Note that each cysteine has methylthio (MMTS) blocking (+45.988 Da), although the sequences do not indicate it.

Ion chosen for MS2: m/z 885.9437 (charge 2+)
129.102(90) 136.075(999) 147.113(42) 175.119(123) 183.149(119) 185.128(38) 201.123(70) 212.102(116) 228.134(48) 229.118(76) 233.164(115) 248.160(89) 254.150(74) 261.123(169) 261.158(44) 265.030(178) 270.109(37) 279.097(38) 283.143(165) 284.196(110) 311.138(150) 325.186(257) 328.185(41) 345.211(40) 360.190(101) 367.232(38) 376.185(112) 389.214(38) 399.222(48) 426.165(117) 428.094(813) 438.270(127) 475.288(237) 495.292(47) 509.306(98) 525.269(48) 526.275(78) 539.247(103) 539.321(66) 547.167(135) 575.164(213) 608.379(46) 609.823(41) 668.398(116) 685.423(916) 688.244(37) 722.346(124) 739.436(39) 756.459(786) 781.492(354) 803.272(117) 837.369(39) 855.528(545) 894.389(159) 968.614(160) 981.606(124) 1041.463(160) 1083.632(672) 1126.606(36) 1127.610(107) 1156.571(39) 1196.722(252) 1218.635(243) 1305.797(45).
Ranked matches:
#1 CDYFIDIVAPINLTK (99%)
Modified residues: only the fixed ones | Molecular formula: C81H127N17O23S2 | Share of listed intensity explained: 75% | Bonds covered: 11 of 14 | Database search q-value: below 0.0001 | From protein: Alpha-1,2-mannosyltransferase ALG9 (ALG9, P53868) | Protein's organism: Saccharomyces cerevisiae | Observed mass: 1769.873 Da | Order not fixed by the main ion series: C1-D2, P10-I11, N12-L13
Peak labels: 147.113: y1+; 248.160: y2+; 475.288: y4+; 685.423: y6+; 756.459: y7+; 855.528: y8+; 968.614: y9+; 1083.632: y10+; 1196.722: y11+; 265.030: b2+; 428.094: b3+; 575.164: b4+; 688.244: b5+; 803.272: b6+; 129.102: y1-H2O+; 668.398: y6-NH3+; 739.436: y7-NH3+; 547.167: a4+; 201.123: internal ID-CO; 228.134: internal IN; 229.118: internal ID; 233.164: internal FI-CO; 261.158: internal FI; 279.097: internal DY; 283.143: internal YF-CO; 284.196: internal IVA; 311.138: internal YF; 325.186: internal PIN; 328.185: internal DIV; 376.185: internal FID; 399.222: internal DIVA; 426.165: internal DYF; 438.270: internal PINL; 539.247: internal DYFI; 539.321: internal PINLT; 136.075: imm Y

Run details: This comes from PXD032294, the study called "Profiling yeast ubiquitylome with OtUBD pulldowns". The sample was prepared from Saccharomyces cerevisiae. Digested with trypsin. Note that the instrument was Q Exactive.